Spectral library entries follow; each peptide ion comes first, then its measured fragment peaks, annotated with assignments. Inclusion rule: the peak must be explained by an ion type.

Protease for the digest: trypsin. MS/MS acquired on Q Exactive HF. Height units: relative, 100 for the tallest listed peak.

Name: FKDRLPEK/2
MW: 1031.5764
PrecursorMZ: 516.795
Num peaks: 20
102.055 4 immonium E
120.081 28 immonium F
129.102 100 y1-H2O
130.086 24 y1-NH3
147.113 33 y1
258.145 5 y2-H2O
373.208 6 y3
379.214 3 y6^2
443.260 11 y7^2
507.785 3 precursor-H2O^2
508.278 3 precursor-NH3^2
547.298 7 b4
632.387 6 a5
642.389 6 y5
660.386 7 b5
739.403 10 y6-H2O
740.392 5 y6-NH3
757.420 27 y6
885.507 6 y7
886.481 19 b7
Confidence: almost certain